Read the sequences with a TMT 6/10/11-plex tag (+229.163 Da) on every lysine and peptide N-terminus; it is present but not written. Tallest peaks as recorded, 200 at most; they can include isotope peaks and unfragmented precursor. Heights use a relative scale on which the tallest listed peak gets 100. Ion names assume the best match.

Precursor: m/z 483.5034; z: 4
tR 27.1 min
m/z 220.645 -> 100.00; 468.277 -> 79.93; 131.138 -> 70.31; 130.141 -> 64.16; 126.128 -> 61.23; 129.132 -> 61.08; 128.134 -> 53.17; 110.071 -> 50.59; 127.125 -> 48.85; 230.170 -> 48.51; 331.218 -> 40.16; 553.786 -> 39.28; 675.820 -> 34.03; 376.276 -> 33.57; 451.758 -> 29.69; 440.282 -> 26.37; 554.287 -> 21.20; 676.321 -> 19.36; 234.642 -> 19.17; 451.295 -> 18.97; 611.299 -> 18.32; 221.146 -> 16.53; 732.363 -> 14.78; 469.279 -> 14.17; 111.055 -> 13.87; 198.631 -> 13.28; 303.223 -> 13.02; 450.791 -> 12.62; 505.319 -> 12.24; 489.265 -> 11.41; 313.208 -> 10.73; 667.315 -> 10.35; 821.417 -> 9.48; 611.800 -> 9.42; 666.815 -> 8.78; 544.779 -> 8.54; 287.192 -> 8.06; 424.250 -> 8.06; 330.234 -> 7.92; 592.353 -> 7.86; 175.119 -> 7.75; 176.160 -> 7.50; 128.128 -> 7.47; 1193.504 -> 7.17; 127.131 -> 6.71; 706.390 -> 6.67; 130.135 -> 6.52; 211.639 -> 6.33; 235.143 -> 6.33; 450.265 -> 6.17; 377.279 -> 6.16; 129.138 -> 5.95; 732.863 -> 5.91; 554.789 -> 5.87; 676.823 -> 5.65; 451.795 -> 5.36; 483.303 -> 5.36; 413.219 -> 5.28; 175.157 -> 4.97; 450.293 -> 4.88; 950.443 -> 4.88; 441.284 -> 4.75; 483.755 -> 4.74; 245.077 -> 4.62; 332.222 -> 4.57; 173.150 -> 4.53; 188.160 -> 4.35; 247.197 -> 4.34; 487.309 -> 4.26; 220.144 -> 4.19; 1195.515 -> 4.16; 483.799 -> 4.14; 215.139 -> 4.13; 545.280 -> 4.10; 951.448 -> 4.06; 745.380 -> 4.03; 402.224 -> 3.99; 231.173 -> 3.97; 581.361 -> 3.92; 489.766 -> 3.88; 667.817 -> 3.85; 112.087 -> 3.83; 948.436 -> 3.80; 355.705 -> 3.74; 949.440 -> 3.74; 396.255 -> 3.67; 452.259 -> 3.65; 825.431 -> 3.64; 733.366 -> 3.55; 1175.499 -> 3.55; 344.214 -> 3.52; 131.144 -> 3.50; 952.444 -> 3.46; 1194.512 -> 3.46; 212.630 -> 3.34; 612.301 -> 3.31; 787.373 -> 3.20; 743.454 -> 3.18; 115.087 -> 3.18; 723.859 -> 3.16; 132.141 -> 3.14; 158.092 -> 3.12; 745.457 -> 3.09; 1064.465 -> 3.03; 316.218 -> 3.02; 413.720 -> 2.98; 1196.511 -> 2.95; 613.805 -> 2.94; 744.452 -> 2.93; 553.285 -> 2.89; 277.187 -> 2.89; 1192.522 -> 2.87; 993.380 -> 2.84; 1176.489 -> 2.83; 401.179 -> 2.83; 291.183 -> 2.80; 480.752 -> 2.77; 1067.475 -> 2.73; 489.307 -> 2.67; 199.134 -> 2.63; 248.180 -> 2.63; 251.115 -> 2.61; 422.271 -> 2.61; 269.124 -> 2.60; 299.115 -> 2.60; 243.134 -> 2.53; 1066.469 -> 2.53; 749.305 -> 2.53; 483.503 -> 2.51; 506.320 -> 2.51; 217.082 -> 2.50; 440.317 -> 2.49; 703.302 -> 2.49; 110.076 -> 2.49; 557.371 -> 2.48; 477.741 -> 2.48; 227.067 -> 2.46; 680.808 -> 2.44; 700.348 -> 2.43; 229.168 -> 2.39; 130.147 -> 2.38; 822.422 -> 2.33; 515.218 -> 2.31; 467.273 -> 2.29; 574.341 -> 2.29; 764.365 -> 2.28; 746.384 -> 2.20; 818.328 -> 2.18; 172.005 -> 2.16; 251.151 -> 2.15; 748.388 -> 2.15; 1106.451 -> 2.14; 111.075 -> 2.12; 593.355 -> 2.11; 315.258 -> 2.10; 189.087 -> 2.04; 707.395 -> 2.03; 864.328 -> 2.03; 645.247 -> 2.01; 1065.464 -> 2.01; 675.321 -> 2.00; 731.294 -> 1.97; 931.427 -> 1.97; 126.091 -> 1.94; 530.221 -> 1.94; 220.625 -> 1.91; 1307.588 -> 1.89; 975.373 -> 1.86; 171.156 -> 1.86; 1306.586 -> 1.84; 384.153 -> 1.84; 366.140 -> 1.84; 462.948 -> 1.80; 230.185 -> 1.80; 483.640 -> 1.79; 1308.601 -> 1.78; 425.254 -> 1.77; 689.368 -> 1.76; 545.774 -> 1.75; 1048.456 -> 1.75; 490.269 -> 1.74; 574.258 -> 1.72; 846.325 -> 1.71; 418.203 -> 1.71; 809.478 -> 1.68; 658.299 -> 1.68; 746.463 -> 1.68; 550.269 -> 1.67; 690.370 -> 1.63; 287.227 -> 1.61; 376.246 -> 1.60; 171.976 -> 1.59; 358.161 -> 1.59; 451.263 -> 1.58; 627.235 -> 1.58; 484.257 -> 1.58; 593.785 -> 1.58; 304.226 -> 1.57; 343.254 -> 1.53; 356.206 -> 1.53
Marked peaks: 376.276 = y1 +K | 505.319 = y2 +E | 592.353 = y3 +S | 706.390 = y4 +N | 821.417 = y5 +D | 489.265 = y6++ +R | 553.786 = y7++ +E | 611.299 = y8++ +D | 675.820 = y9++ +E | 732.363 = y10++ +L | 331.218 = b1 +T | 468.277 = b2 +H | 234.642 = b2++ | 581.361 = b3 +L | 291.183 = b3++ | 355.705 = b4++ +E | 825.431 = b5 +D | 413.219 = b5++ | 477.741 = b6++ +E | 487.309 = y2-H2O | 574.341 = y3-H2O | 689.368 = y4-NH3 | 480.752 = y6-NH3++ | 544.779 = y7-H2O++ | 666.815 = y9-H2O++ | 450.265 = b2-H2O | 303.223 = a1 | 440.282 = a2 | 483.503 = p++++ | 189.087 = internal SE-CO | 215.139 = internal LE-CO | 217.082 = internal SE | 227.067 = internal ED-H2O | 243.134 = internal LE | 245.077 = internal ED | 251.151 = internal HL | 358.161 = internal LED | 401.179 = internal DER | 515.218 = internal ERDN | 530.221 = internal EDER | 110.071 = imm(H) | 112.087 = imm(R-NH3) | 230.170 = tag ion | 126.128 = reporter ion | 127.125 = reporter ion | 127.131 = reporter ion | 128.128 = reporter ion | 128.134 = reporter ion | 129.132 = reporter ion | 129.138 = reporter ion | 130.135 = reporter ion | 130.141 = reporter ion | 130.147 = reporter ion | 131.138 = reporter ion | 131.144 = reporter ion | 111.075 = imm(H) 13C | 132.141 = reporter ion 13C | 231.173 = tag ion 13C | 235.143 = b2++ 13C | 304.226 = a1 13C | 332.222 = b1 13C | 356.206 = b4++ 13C | 377.279 = y1 13C | 413.720 = b5++ 13C | 441.284 = a2 13C | 469.279 = b2 13C | 483.755 = p++++ 13C | 489.766 = y6++ 13C | 490.269 = y6++ 13C2 | 506.320 = y2 13C | 545.280 = y7-H2O++ 13C | 554.287 = y7++ 13C | 554.789 = y7++ 13C2 | 593.355 = y3 13C | 611.800 = y8++ 13C | 612.301 = y8++ 13C2 | 667.315 = y9-H2O++ 13C | 667.817 = y9-H2O++ 13C2 | 676.321 = y9++ 13C | 676.823 = y9++ 13C2 | 707.395 = y4 13C | 732.863 = y10++ 13C | 733.366 = y10++ 13C2 | 822.422 = y5 13C
Proposed peptide: THLEDERDNSEK
Certainty: 0.99
PTMs: only the fixed ones; Formula: C74[13C]8H133N21[15N]2O30; Monoisotopic mass: 1929.9798 Da; Matched intensity: 67%; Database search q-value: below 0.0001; Protein's organism: Homo sapiens; Residues the ladder does not order: none

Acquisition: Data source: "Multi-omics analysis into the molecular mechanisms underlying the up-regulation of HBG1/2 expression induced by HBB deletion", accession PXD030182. The analysed material came from Homo sapiens. The protease here was trypsin. Instrument: LTQ Orbitrap (fragmentation by HCD).